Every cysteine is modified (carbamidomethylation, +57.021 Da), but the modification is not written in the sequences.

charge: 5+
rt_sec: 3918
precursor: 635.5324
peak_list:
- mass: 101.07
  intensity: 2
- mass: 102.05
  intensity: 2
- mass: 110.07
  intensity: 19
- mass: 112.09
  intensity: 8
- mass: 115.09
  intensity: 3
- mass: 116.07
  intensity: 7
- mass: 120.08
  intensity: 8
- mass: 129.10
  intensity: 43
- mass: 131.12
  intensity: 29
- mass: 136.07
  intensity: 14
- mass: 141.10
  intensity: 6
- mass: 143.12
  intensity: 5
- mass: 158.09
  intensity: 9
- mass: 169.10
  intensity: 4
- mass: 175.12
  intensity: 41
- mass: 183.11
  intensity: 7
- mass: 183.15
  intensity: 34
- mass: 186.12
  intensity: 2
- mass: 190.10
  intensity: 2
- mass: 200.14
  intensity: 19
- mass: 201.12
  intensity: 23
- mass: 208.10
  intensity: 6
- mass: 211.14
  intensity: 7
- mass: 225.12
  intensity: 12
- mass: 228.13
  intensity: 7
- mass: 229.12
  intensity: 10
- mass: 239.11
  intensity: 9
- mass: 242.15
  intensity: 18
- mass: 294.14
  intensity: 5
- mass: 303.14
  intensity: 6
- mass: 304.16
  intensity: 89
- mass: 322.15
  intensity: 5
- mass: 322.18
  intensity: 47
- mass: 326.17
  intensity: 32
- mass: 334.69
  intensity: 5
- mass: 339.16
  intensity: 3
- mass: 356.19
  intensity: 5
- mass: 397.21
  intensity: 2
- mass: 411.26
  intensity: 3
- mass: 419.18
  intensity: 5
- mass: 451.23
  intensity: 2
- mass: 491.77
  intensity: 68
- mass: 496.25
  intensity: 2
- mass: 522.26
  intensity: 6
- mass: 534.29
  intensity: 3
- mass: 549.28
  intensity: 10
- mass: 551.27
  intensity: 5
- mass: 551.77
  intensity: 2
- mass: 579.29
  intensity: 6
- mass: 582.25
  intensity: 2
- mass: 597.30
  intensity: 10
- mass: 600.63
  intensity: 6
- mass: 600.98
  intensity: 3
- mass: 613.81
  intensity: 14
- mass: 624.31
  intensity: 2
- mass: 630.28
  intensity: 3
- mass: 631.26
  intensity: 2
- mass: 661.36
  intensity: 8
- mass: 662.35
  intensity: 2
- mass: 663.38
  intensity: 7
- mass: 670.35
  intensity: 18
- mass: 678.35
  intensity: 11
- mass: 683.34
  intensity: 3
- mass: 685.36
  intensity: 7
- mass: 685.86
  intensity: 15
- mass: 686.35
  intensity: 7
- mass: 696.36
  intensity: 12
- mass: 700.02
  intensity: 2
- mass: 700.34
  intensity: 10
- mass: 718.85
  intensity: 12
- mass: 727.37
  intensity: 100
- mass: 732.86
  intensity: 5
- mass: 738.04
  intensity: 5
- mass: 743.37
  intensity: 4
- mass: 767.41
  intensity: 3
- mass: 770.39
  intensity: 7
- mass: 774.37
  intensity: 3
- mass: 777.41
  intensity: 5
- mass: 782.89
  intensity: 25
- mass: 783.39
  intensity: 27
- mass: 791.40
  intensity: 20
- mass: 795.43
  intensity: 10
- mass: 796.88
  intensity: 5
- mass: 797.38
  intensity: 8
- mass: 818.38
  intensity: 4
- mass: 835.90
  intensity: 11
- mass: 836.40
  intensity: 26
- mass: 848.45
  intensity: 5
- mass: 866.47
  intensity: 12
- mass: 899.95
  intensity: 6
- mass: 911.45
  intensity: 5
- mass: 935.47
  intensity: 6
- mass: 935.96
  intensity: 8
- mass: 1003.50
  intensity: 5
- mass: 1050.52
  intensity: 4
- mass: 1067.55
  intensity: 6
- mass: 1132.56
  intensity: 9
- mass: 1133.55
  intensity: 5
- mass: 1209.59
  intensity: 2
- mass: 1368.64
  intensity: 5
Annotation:
175.12,y1 +R
304.16,y2 +E
419.18,y3 +D
630.28,y5 +PN
685.36,y12++
835.90,y15++ +GED
899.95,y16++ +K
935.47,y17++ +A
700.02,y19+++ +DI
496.25,b5
597.30,b6 +T
696.36,b7 +V
795.43,b8 +V
866.47,b9 +A
158.09,y1-NH3
579.29,b6-H2O
678.35,b7-H2O
777.41,b8-H2O
848.45,b9-H2O
326.17,int PID
397.21,int APID
102.05,Imm-E
110.07,Imm-H
112.09,Imm-R-NH3
First choice: GSLTHTVVAPIDIAKGEDGVLNVTRPNDER (90%)
Theoretical neutral mass: 3172.6477 Da
Explained intensity: 27%
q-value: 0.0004
Protein: Large ribosomal subunit protein uL6 (rplF, P46786)

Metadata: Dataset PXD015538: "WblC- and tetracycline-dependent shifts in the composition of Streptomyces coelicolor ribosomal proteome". The sample was sourced from Streptomyces coelicolor A3(2). The study tests whether the antibiotic-responsive transcription factor WblC (WhiB7) changes the protein composition of ribosomes during tetracycline stress in Streptomyces coelicolor. 70S ribosome fractions from untreated wild type, tetracycline-treated wild type and tetracycline-treated ΔwblC cells were compared by label-free quantitative proteomics. Sample details: strain: A3(2); material: 70S ribosome fraction; genotype: wblC deletion mutant; treatment: tetracycline; dose: 0.25 µg/ml; time: 2 h. Digest: trypsin. The mass spectrometer used was Q Exactive, with HCD as the fragmentation method.